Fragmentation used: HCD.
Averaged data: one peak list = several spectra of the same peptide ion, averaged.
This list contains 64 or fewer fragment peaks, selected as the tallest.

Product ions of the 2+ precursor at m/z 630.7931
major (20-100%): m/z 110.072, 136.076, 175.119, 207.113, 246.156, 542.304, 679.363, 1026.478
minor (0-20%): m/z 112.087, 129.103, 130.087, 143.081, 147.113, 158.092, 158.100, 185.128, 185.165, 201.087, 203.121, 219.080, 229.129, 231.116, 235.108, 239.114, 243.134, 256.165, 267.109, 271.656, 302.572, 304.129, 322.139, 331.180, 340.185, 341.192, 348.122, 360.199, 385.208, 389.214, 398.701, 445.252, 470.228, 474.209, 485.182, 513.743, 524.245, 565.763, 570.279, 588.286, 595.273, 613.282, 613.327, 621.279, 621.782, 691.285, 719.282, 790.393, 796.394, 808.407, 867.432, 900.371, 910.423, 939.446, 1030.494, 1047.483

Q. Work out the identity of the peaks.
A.
542.30 → y6
175.12 → y1
207.11 → a2
679.36 → y7
246.16 → y2
110.07 → H immonium
136.08 → Y immonium
1026.48 → y10
322.14 → b3
808.41 → y8
235.11 → b2
513.74 → y10^2
340.19 → y7^2
939.45 → y9
621.78 → prec-18^2
304.13 → b3-18
719.28 → b6
691.29 → a6
445.25 → y5
158.09 → y1-17
595.27 → y11^2
267.11 → internal-EH
271.66 → y6^2
485.18 → internal-SMEH
470.23 → y9^2
229.13 → y2-17
219.08 → internal-SM
348.12 → internal-SME
239.11 → internal-EH-28
143.08 → internal-AA
112.09 → R-17 immonium
790.39 → y8-18

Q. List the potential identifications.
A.
1) AYSMEHPGAAAR (confident, 99%)

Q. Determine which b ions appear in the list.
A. b2, b3 and b6.

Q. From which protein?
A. Large ribosomal subunit protein uL10 (rplJ, P0A7J3), residues 83 to 94.

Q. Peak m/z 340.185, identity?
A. It is y7^2 at m/z 340.185: the last 7 residues (HPGAAAR), charge 2+.